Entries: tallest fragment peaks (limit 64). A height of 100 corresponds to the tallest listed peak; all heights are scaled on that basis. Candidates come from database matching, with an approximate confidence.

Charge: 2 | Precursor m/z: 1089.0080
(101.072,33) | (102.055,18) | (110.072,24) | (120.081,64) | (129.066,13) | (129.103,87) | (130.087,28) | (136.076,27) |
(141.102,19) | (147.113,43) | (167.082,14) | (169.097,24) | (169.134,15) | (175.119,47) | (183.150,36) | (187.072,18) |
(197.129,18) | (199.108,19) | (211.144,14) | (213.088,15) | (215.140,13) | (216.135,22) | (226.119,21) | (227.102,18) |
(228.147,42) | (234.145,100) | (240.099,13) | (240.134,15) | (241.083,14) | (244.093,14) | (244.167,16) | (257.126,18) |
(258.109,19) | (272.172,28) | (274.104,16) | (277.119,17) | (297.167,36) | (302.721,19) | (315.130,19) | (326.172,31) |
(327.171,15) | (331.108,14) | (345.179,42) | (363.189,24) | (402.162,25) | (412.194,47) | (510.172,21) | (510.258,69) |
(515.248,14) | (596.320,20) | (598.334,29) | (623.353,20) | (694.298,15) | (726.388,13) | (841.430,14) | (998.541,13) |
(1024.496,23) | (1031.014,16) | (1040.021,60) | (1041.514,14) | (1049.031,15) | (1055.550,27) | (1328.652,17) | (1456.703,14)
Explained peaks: Imm-Q at 101.07, Imm-E at 102.06, Imm-F at 120.08, y1-H2O at 129.10, y1-NH3 at 130.09, y1 at 147.11, int GE at 187.07, int TI-H2O at 197.13, int TI at 215.14, y2-H2O at 216.14, b2 at 228.15, y2 at 234.15, int EQ-H2O at 240.10, int EQ at 258.11, int SGE at 274.10, int FE at 277.12, b3-H3PO4 at 297.17, int GEQ at 315.13, y3-H2O at 345.18, y3 at 363.19, int SGEQ at 402.16, b4-H3PO4 at 412.19, b4 at 510.17, y4 at 510.26, b6-H3PO4 at 596.32, b6 at 694.30, b9-H3PO4 at 841.43, y9 at 1024.50, precursor-H3PO4++ at 1040.02, b11-H3PO4 at 1055.55, b14-H3PO4 at 1328.65, b15-H3PO4 at 1456.70
Match: RAS[Phospho]DLASASTISGEQIFESK
Reliability: 0.99
Alternative assignments: none
Modifications: phosphorylation on S3 | Precursor error: -1.6 ppm | Explained intensity: 62% | Cleavages seen: 8 of 19 | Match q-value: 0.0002 | Source protein: Uncharacterized protein (NCU09693, V5IL77) | Position in protein: 22-41 | Residues whose order the peaks leave open: R1-A2, S3-D4, L5-A6, S7-I11, S12-I16

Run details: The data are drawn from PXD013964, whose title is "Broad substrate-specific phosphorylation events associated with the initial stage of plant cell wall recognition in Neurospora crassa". The sample originates from Neurospora crassa. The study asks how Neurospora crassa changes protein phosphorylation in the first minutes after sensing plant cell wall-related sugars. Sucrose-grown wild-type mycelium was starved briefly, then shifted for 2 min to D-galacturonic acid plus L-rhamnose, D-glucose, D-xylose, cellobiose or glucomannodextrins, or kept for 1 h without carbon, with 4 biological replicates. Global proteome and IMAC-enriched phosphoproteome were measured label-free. The sample: strain: FGSC 2489; genotype: wild type; medium: Vogel's salts, pre-grown on 2% sucrose; treatment: cellobiose; dose: 0.5%; time: 2 minute; extract: IMAC phosphopeptide enrichment. The digesting enzyme was trypsin. For these measurements the instrument was Q Exactive.